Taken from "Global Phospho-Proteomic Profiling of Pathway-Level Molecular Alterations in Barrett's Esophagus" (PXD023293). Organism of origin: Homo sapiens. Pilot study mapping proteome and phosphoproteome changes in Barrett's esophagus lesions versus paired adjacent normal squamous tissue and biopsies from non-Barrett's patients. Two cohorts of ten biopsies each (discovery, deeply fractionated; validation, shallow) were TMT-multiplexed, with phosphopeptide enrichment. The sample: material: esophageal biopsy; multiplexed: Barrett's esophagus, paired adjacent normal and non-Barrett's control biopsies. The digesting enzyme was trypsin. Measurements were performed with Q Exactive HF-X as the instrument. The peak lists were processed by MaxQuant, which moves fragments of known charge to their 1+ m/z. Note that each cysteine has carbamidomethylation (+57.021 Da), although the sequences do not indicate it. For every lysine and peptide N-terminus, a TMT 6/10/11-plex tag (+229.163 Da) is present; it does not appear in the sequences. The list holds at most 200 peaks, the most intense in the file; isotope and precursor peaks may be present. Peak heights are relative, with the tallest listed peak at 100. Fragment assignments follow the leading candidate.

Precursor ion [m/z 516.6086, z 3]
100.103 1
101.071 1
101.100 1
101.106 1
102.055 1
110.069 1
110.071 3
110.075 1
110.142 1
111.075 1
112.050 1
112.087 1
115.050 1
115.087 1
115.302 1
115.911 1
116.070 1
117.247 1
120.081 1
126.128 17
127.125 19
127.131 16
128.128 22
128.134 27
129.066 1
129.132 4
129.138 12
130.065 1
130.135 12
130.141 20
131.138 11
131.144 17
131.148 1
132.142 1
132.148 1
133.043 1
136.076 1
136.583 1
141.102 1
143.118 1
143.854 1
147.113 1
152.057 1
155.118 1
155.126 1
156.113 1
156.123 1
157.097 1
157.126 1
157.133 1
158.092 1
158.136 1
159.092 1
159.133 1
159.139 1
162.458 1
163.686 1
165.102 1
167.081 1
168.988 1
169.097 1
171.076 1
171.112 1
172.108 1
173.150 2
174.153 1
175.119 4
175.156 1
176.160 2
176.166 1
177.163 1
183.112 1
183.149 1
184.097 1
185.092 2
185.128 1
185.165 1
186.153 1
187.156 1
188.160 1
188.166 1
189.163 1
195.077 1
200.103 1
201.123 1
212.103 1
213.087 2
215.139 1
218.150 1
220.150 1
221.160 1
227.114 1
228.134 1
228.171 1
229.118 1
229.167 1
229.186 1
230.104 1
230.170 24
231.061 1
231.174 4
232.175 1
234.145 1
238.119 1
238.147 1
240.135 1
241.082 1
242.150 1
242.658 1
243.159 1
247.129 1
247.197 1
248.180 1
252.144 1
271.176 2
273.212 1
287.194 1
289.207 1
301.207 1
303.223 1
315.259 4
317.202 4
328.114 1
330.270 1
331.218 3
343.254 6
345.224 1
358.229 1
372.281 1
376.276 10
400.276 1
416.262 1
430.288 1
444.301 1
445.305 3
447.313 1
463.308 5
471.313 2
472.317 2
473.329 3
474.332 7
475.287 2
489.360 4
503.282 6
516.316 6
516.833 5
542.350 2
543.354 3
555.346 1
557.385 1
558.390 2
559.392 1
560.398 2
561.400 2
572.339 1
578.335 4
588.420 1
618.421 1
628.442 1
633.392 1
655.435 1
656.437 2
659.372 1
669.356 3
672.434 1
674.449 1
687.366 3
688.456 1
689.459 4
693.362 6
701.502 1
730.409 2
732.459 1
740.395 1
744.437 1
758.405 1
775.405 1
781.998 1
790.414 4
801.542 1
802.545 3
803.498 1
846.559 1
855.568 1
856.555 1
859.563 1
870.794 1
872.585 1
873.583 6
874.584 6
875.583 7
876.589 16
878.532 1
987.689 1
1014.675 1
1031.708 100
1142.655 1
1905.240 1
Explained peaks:
376.276 → y1
463.308 → y2
578.335 → y3
693.362 → y4
790.414 → y5
317.202 → b1
503.282 → b2
687.366 → b4
758.405 → b5
669.356 → b4-H2O
740.395 → b5-H2O
289.207 → a1
475.287 → a2
572.339 → a3
659.372 → a4
730.409 → a5
159.092 → imm W
230.170 → whole tag
126.128 → reporter
127.125 → reporter
127.131 → reporter
128.128 → reporter
128.134 → reporter
129.132 → reporter
129.138 → reporter
130.135 → reporter
130.141 → reporter
131.138 → reporter
131.144 → reporter
131.148 → reporter
132.142 → reporter isotope
132.148 → reporter isotope
231.174 → whole tag isotope
232.175 → whole tag 2nd isotope
Possible identities:
- SWPSAPDDSK | secure
Modifications: only the fixed ones
Molecular formula: C63[13C]8H108N14[15N]2O22
Precursor error: +0.4 ppm
Matched intensity: 49%
Bond coverage: 8 of 9
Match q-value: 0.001
From protein: PDZ and LIM domain protein 4 (PDLIM4, P50479)
Protein positions: 87-96
Order not fixed by the main ion series: P3-S4